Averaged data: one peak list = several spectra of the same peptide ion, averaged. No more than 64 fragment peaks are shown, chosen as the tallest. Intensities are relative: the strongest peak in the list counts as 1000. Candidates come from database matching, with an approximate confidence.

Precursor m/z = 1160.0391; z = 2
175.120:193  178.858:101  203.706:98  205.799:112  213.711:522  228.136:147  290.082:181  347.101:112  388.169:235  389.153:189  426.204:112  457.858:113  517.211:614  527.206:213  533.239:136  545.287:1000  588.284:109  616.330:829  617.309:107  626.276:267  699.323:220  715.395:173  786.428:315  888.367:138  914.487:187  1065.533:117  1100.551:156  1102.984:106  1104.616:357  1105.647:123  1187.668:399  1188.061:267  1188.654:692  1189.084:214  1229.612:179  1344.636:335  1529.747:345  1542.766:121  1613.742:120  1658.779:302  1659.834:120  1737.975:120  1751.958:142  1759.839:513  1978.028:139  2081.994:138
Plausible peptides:
  LGC(cm)EVTEGKDEWQAVAPSWR - 0.99
Elemental formula: C101H151N27O34S; Monoisotopic mass: 2318.0637 Da; Share of listed intensity explained: 40%; Cleavages seen: 12 of 19; Protein match: Phenylalanine--tRNA ligase beta subunit (pheT, P07395); Organism: Escherichia coli; Stretches of unproven order: L1-V5, G8-K9, P17-W19
Marked peaks:
175.120:193(y1)  178.858:101(?)  203.706:98(?)  205.799:112(?)  213.711:522(?)  228.136:147(?)  290.082:181(?)  347.101:112(?)  388.169:235(?)  389.153:189(?)  426.204:112(?)  457.858:113(?)  517.211:614(?)  527.206:213(?)  533.239:136(?)  545.287:1000(y4)  588.284:109(?)  616.330:829(y5)  617.309:107(?)  626.276:267(?)  699.323:220(?)  715.395:173(y6)  786.428:315(y7)  888.367:138(?)  914.487:187(y8)  1065.533:117(?)  1100.551:156(y9)  1102.984:106(?)  1104.616:357(?)  1105.647:123(?)  1187.668:399(?)  1188.061:267(?)  1188.654:692(?)  1189.084:214(?)  1229.612:179(y10)  1344.636:335(y11)  1529.747:345(y13)  1542.766:121(?)  1613.742:120(?)  1658.779:302(y14)  1659.834:120(?)  1737.975:120(?)  1751.958:142(?)  1759.839:513(y15)  1978.028:139(?)  2081.994:138(?)

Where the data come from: Sampled organism(s): Escherichia coli. These are HCD spectra.